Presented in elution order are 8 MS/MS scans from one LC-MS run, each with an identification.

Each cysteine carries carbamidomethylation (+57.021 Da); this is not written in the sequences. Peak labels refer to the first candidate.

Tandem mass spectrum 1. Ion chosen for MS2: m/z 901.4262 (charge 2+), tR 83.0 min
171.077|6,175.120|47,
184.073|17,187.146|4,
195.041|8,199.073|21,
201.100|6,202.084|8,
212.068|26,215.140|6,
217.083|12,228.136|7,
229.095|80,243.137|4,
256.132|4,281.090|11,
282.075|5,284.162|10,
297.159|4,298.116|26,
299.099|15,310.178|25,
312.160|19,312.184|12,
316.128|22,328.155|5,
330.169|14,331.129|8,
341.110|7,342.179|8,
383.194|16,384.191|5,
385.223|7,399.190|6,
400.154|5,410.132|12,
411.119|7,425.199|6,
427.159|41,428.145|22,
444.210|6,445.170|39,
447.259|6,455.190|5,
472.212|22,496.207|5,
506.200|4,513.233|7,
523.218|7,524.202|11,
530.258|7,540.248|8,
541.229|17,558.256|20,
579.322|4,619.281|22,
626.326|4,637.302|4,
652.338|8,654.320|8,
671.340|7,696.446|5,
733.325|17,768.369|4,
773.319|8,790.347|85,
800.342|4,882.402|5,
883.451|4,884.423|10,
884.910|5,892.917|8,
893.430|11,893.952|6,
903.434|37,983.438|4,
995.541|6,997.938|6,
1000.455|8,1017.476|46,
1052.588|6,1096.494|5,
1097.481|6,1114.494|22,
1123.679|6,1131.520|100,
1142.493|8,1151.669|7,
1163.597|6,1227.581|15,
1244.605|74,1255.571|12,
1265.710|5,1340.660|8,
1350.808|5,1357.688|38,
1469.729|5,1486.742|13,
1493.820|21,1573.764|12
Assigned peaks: 175.120 (y1+) | 312.184 (y2+) | 472.212 (y3+) | 619.281 (y4+) | 733.325 (y5+) | 790.347 (y6+) | 903.434 (y7+) | 1017.476 (y8+) | 1131.520 (y9+) | 1244.605 (y10+) | 1357.688 (y11+) | 1486.742 (y12+) | 1573.764 (y13+) | 229.095 (b2+) | 316.128 (b3+) | 445.170 (b4+) | 558.256 (b5+) | 671.340 (b6+) | 455.190 (y3-NH3+) | 773.319 (y6-NH3+) | 1000.455 (y8-NH3+) | 1114.494 (y9-NH3+) | 1227.581 (y10-NH3+) | 1340.660 (y11-NH3+) | 212.068 (b2-NH3+) | 298.116 (b3-H2O+) | 299.099 (b3-NH3+) | 427.159 (b4-H2O+) | 428.145 (b4-NH3+) | 540.248 (b5-H2O+) | 541.229 (b5-NH3+) | 654.320 (b6-NH3+) | 882.402 (b8-NH3+) | 201.100 (a2+) | 530.258 (a5+) | 892.917 (precursor-NH3++) | 184.073 (int(NS-H2O)) | 199.073 (int(SE-H2O)) | 202.084 (int(NS)) | 215.140 (int(EL-CO)) | 217.083 (int(SE)) | 228.136 (int(LN)) | 243.137 (int(EL)) | 312.160 (int(SEL-H2O)) | 330.169 (int(SEL)) | 331.129 (int(NSE)) | 342.179 (int(LNN)) | 444.210 (int(NSEL))
Call: NNSELLNNLGNFCHR - 99%
Precursor mass error: +2.9 ppm; Intensity explained: 74%; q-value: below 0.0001

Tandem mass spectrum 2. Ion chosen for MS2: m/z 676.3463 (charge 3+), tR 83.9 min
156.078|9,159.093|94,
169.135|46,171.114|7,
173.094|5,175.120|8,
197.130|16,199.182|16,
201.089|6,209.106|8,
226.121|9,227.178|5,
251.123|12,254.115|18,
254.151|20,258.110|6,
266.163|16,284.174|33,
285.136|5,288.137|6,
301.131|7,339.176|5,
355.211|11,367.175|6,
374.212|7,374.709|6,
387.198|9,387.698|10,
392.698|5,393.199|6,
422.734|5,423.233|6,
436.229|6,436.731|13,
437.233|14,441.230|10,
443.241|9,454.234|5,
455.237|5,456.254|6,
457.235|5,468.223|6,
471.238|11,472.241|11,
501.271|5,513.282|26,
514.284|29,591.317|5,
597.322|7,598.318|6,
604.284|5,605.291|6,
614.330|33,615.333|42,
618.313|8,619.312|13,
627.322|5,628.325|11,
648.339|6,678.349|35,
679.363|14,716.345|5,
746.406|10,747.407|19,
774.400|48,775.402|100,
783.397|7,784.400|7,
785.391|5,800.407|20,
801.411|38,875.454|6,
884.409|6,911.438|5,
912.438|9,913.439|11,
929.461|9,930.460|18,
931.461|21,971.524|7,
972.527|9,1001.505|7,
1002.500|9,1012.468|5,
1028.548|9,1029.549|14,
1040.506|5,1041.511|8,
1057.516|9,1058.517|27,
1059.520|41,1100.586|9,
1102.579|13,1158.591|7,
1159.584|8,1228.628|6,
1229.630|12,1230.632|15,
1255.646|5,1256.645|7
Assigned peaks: 284.174 (y2+) | 355.211 (y3+) | 513.282 (y5+) | 614.330 (y6+) | 800.407 (y7+) | 929.461 (y8+) | 1057.516 (y10+) | 627.322 (y12++) | 171.114 (b2+) | 471.238 (b4+) | 618.313 (b5+) | 774.400 (b7+) | 387.698 (b7++) | 436.229 (b8++) | 266.163 (y2-H2O+) | 911.438 (y8-H2O+) | 443.241 (a4+) | 746.406 (a7+) | 254.151 (int(GVP)) | 258.110 (int(GAE)) | 367.175 (int(GTAH)) | 441.230 (int(HFGV)) | 454.234 (int(PVGAE)) | 159.093 (Imm-W)
Call: VAYHFGVPVGAEWTGTAHK - 99%
Precursor mass error: +5.4 ppm; Intensity explained: 30%; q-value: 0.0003

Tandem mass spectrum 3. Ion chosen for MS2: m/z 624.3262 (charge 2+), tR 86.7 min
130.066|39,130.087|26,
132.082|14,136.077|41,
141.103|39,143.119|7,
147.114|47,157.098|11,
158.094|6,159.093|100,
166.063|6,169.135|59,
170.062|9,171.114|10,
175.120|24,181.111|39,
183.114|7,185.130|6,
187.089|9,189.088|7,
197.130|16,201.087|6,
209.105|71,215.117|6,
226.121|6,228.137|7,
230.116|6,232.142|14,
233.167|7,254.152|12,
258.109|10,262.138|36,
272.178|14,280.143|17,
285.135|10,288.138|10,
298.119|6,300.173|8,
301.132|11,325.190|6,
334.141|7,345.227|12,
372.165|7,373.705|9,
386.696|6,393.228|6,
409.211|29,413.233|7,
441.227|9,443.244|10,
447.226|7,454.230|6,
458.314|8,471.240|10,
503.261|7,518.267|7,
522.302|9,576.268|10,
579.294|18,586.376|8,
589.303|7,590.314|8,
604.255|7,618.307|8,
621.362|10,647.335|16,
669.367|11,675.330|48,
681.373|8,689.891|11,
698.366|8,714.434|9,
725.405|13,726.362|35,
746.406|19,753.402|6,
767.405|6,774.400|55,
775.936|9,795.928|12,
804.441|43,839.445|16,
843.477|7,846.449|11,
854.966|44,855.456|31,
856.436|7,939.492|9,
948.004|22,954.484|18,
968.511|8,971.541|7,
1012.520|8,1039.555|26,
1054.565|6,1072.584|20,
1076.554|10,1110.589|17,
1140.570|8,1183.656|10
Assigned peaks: 147.114 (y1+) | 409.211 (y3+) | 522.302 (y4+) | 669.367 (y5+) | 968.511 (y8+) | 1039.555 (y9+) | 1110.589 (y10+) | 209.105 (b2+) | 280.143 (b3+) | 393.228 (b4+) | 579.294 (b6+) | 726.362 (b7+) | 839.445 (b8+) | 130.087 (y1-NH3+) | 181.111 (a2+) | 698.366 (a7+) | 334.141 (int(GEF)) | 447.226 (int(LGEF))
Call: HAALGEFIFDK - 99%
Precursor mass error: +2.6 ppm; Intensity explained: 25%; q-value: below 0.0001
Likely interfering peptide: IWQTSLWSNHIQAER, charge 3, m/z 623.65; its peaks: 175.120 (y1+) | 300.173 (b2+) | 503.261 (y4+) | 753.402 (y6+) | 954.484 (y8+) | 1140.570 (y9+)

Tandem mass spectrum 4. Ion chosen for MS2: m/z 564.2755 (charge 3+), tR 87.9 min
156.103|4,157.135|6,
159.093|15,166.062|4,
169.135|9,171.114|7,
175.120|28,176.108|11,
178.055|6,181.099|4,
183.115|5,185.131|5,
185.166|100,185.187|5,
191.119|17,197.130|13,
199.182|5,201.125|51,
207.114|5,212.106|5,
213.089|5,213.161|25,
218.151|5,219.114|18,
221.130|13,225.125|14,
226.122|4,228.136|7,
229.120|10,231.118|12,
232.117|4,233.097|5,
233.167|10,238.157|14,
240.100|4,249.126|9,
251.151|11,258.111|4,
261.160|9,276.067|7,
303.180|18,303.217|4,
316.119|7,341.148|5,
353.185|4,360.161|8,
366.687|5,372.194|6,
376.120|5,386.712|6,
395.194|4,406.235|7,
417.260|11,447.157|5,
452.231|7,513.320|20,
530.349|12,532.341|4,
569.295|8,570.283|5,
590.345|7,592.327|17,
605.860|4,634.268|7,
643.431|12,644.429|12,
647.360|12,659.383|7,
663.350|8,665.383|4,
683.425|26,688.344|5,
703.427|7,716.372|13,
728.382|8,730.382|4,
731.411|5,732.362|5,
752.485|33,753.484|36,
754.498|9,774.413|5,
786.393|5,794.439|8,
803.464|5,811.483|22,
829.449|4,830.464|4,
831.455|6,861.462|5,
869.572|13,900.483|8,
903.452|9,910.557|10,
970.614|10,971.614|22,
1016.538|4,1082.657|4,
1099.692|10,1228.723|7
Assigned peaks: 175.120 (y1+) | 303.180 (y2+) | 659.383 (y5+) | 774.413 (y6+) | 903.452 (y7+) | 452.231 (y7++) | 1016.538 (y8+) | 229.120 (b2+) | 360.161 (b3+) | 201.125 (a2+)
Call: DIMEDAIEDKLDQR - 90%
Precursor mass error: +9.9 ppm; Intensity explained: 14%; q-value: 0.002

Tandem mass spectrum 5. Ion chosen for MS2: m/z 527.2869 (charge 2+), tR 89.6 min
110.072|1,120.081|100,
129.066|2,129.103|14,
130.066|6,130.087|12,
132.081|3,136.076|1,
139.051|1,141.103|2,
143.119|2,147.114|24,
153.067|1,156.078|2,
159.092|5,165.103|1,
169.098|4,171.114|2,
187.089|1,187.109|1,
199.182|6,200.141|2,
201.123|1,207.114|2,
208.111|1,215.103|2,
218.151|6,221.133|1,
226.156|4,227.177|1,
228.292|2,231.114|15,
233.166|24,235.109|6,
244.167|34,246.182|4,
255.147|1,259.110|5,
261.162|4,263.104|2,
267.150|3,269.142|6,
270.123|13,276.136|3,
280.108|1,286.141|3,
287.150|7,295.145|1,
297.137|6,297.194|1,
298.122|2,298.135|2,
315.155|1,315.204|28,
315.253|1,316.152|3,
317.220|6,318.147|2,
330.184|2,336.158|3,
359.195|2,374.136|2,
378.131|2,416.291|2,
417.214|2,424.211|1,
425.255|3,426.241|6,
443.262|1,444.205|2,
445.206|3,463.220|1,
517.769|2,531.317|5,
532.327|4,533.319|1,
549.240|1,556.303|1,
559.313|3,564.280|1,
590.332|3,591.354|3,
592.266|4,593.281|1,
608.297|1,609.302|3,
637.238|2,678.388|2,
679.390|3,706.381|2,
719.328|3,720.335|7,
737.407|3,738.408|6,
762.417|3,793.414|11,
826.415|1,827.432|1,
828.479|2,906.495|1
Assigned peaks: 147.114 (y1+) | 244.167 (y2+) | 359.195 (y3+) | 559.313 (y5+) | 706.381 (y6+) | 793.414 (y7+) | 906.495 (y8+) | 261.162 (b2+) | 129.103 (y1-H2O+) | 130.087 (y1-NH3+) | 226.156 (y2-H2O+) | 330.184 (b3-H2O+) | 233.166 (a2+) | 187.109 (int(VD-CO)) | 201.123 (int(LS)) | 207.114 (int(SF-CO)) | 215.103 (int(VD)) | 235.109 (int(SF)) | 316.152 (int(TVD)) | 318.147 (int(SFT-H2O)) | 336.158 (int(SFT)) | 463.220 (int(FTVD)) | 120.081 (Imm-F)
Call: FLSFTVDPK - 99%
Precursor mass error: +4.7 ppm; Intensity explained: 50%; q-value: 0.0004; Organism: Bombyx mori

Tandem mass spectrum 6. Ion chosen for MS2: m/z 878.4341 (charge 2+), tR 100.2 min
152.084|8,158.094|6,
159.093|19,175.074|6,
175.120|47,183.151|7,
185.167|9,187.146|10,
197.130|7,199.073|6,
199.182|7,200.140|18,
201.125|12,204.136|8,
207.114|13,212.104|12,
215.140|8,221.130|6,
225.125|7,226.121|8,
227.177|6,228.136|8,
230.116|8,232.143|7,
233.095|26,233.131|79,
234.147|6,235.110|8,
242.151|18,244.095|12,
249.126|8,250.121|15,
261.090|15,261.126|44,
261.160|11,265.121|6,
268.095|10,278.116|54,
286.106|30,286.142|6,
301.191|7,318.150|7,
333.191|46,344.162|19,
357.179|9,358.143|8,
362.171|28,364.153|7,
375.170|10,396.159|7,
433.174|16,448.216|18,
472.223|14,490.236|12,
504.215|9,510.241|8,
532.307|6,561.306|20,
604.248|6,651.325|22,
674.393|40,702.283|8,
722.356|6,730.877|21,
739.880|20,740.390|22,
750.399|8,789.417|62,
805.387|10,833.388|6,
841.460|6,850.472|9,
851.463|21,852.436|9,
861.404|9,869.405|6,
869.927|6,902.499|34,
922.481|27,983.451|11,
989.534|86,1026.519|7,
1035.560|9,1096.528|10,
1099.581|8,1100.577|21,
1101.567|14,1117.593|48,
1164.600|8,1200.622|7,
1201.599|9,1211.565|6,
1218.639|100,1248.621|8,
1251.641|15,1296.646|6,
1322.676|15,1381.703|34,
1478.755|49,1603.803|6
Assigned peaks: 175.120 (y1+) | 333.191 (y3+) | 448.216 (y4+) | 561.306 (y5+) | 674.393 (y6+) | 789.417 (y7+) | 902.499 (y8+) | 989.534 (y9+) | 1117.593 (y10+) | 1218.639 (y11+) | 1381.703 (y12+) | 1478.755 (y13+) | 739.880 (y13++) | 278.116 (b2+) | 375.170 (b3+) | 158.094 (y1-NH3+) | 1099.581 (y10-H2O+) | 1100.577 (y10-NH3+) | 1200.622 (y11-H2O+) | 1201.599 (y11-NH3+) | 730.877 (y13-H2O++) | 261.090 (b2-NH3+) | 358.143 (b3-NH3+) | 250.121 (a2+) | 869.927 (precursor-NH3++) | 199.182 (int(IL-CO)) | 201.125 (int(SI)) | 212.104 (int(NP)) | 227.177 (int(IL)) | 230.116 (int(TQ)) | 233.131 (int(PY-CO)) | 261.126 (int(PY)) | 265.121 (int(YT)) | 344.162 (int(PYT-H2O)) | 362.171 (int(PYT)) | 490.236 (int(PYTQ))
Call: YNPYTQSIDILDSAR - 99%
Precursor mass error: +3.5 ppm; Intensity explained: 60%; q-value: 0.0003

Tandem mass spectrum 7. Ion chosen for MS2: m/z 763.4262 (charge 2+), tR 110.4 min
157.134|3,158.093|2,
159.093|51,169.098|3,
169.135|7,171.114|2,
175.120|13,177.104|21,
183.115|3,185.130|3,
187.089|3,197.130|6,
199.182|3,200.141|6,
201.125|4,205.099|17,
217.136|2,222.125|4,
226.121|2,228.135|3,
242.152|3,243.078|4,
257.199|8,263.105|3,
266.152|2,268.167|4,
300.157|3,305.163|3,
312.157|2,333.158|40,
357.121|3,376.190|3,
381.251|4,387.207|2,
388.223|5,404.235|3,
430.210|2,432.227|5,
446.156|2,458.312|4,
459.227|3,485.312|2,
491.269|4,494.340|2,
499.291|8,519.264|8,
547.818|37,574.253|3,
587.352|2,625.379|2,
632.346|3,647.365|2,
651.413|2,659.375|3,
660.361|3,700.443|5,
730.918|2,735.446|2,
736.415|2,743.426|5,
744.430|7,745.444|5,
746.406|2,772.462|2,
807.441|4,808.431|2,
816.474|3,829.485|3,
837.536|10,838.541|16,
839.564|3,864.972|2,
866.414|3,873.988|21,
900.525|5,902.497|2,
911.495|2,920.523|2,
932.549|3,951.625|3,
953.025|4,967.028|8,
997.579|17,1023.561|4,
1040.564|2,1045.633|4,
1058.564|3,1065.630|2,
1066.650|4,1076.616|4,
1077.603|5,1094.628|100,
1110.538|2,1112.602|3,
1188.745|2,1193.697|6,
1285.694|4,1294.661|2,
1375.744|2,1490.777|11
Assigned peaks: 175.120 (y1+) | 458.312 (y4+) | 587.352 (y5+) | 700.443 (y6+) | 829.485 (y7+) | 900.525 (y8+) | 997.579 (y9+) | 499.291 (y9++) | 1094.628 (y10+) | 547.818 (y10++) | 1193.697 (y11+) | 205.099 (b2+) | 333.158 (b3+) | 432.227 (b4+) | 158.093 (y1-NH3+) | 1076.616 (y10-H2O+) | 1077.603 (y10-NH3+) | 187.089 (b2-H2O+) | 177.104 (a2+) | 305.163 (a3+) | 404.235 (a4+) | 169.098 (int(PA)) | 169.135 (int(VP-CO)) | 171.114 (int(AV)) | 197.130 (int(VP)) | 200.141 (int(QV-CO)) | 228.135 (int(QV)) | 266.152 (int(PPA)) | 300.157 (int(EAV))
Call: GFQVPPAELEAVLR - 99%
Precursor mass error: +5.1 ppm; Intensity explained: 51%; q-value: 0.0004; Organism: Bombyx mori

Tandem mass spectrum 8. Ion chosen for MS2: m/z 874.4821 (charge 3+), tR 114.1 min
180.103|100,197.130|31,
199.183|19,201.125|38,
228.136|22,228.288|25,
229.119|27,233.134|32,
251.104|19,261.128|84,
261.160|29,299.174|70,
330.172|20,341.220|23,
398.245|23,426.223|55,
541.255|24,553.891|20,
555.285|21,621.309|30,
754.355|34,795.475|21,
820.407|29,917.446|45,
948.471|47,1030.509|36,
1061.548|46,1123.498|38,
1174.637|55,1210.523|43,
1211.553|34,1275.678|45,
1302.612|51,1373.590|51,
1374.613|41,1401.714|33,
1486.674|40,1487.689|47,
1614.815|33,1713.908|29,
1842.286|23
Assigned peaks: 426.223 (y4+) | 541.255 (y5+) | 754.355 (y7+) | 917.446 (y8+) | 1030.509 (y9+) | 1302.612 (y12+) | 1401.714 (y13+) | 1614.815 (y16+) | 1713.908 (y17+) | 299.174 (b3+) | 398.245 (b4+) | 795.475 (b9+) | 228.136 (int(GLG)) | 341.220 (int(LGVA))
Call: IGQVGLGVALVGGVVNSALYNVDGGHR - 90%
Precursor mass error: +6.1 ppm; Intensity explained: 33%; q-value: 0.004; Organism: Bombyx mori

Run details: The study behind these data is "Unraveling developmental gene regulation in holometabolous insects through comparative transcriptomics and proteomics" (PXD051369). The sample is from Bombyx mori. Conditions of this sample: material: whole animal; time: egg, freshly laid (white); stage: egg. The proteins were cleaved with trypsin. Fragment spectra were generated by HCD and measured on Orbitrap Exploris 480.